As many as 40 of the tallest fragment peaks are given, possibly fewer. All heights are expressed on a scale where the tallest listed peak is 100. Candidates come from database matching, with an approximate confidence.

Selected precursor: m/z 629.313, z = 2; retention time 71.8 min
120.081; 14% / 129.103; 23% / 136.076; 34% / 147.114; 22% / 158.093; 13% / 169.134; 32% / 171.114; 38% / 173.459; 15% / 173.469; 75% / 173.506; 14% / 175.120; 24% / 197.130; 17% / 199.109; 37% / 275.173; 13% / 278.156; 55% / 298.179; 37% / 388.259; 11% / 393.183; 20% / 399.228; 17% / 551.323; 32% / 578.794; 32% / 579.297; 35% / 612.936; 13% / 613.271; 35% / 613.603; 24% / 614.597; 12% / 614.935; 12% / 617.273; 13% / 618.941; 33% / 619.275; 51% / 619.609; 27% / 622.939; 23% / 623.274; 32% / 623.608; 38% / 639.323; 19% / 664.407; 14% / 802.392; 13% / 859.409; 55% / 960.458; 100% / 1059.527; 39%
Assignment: TPVTGYFVDMK (firm)
PTMs: none
Formula: C58H88N12O17S
Intensity explained: 55%
Measured neutral mass: 1256.611 Da
Residues the ladder does not order: F7-V8
Annotated peaks: 147.114 (y1); 278.156 (y2); 393.183 (y3); 639.323 (y5); 802.392 (y6); 859.409 (y7); 960.458 (y8); 1059.527 (y9); 578.794 (y10++); 199.109 (b2); 298.179 (b3); 399.228 (b4); 129.103 (y1-H2O); 171.114 (a2); 169.134 (int. PV-CO); 197.130 (int. PV); 120.081 (Imm-F); 136.076 (Imm-Y); 579.297 (y10++ isotope)

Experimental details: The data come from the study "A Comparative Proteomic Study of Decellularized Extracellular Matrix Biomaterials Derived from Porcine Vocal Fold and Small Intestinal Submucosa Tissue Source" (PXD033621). The sample is from Sus scrofa. Sample conditions: material: vocal fold; treatment: decellularized. Digestion: trypsin. The measurements were made on Orbitrap Fusion.